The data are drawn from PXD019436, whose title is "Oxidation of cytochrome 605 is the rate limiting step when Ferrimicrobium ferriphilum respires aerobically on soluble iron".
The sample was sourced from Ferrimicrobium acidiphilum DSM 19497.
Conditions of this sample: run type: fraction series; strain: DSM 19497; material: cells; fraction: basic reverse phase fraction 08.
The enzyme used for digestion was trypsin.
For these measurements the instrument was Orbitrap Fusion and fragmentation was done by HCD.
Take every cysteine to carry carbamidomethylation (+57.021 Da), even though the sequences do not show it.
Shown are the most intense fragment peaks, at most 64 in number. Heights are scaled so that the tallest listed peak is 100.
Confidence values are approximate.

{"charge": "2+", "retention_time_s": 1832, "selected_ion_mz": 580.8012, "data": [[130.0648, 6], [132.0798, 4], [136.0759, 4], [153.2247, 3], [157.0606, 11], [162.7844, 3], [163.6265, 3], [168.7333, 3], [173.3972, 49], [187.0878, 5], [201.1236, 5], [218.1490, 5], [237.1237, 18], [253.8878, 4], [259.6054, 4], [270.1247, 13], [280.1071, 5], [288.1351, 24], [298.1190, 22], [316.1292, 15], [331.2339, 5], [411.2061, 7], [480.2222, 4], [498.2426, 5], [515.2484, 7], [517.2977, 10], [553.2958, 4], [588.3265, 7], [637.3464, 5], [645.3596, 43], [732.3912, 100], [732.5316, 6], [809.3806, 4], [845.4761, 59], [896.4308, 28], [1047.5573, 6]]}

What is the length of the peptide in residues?
Number of residues: 11.

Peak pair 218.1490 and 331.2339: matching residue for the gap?
Gap of 113.0849 observed, consistent with residue mass 113.0841 for leucine or isoleucine (L/I).

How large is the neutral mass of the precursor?
First m/z − 1.00728, then × 2: 1159.588 Da.

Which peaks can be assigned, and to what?
y2 +AK 218.1490, y3 +L 331.2339, y5 +GE 517.2977, y6 +A 588.3265, y7 +G 645.3596, y8 +S 732.3912, y9 +L 845.4761, b2 +EW 316.1292, y2-NH3 201.1236, b2-H2O 298.1190, b3-H2O 411.2061, b4-H2O 498.2426, a2 288.1351

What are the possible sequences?
EWLSGAGELAK 0.99

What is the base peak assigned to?
m/z 732.3912 is y8: the last 8 residues (SGAGELAK), charge 1+.

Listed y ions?
y2, y3, y5, y6, y7, y8 and y9.

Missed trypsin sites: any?
Zero.